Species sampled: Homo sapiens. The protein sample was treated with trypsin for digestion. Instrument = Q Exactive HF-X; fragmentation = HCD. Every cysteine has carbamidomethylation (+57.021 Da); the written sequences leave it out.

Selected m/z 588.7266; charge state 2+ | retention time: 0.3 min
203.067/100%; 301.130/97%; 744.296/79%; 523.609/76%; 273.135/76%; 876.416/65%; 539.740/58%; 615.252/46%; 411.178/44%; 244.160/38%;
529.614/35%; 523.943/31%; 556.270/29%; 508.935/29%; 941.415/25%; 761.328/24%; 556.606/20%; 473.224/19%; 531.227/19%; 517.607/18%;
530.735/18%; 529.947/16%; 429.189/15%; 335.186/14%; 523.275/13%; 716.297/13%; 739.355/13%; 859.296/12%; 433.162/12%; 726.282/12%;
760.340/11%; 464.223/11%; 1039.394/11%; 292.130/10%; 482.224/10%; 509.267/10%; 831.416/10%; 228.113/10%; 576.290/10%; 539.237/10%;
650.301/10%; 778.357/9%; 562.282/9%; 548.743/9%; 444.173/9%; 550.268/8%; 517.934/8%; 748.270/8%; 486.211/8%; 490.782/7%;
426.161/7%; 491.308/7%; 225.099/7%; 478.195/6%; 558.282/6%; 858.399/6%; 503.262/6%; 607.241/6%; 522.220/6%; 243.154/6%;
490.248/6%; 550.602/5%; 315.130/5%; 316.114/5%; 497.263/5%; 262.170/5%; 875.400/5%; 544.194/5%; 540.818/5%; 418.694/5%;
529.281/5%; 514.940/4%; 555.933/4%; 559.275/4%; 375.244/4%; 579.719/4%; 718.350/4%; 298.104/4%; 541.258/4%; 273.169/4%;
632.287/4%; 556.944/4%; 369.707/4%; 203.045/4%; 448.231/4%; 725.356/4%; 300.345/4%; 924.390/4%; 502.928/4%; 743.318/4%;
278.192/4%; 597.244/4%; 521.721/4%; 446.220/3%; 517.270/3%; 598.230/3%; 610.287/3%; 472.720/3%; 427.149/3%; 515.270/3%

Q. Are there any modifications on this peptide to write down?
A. Yes, as follows: a SILAC label on K7 and phosphorylation on S8.

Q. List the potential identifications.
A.
1. HYQGEEK[Label:2H(4)]S[Phospho]D - 90%

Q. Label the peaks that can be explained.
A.
203.067: y(2)-H3PO4
301.130: b(2)
744.296: b(6)
273.135: a(2)
876.416: b(7)
539.740: p-H3PO4(2+)
615.252: b(5)
411.178: b(3)-H2O
244.160: internal EK[Label:2H(4)]-H2O
941.415: y(8)-H3PO4
473.224: b(8)-H3PO4(2+)
429.189: b(3)
335.186: y(3)-H3PO4
716.297: a(6)
859.296: y(7)-NH3
433.162: y(3)
726.282: b(6)-H2O
1039.394: y(8)
292.130: internal YQ
778.357: y(7)-H3PO4
444.173: internal QGEE
748.270: y(6)
486.211: b(4)
478.195: internal YQGE
858.399: b(7)-H2O
315.130: internal QGE
316.114: internal GEE
262.170: internal EK[Label:2H(4)]
544.194: y(4)-H2O
579.719: p-H2O(2+)
298.104: internal GEE-H2O
448.231: internal GEEK[Label:2H(4)]
597.244: b(5)-H2O
598.230: b(5)-NH3

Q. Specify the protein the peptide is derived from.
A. General transcription factor IIF subunit 2 (GTF2F2, P13984), residues 241 to 249.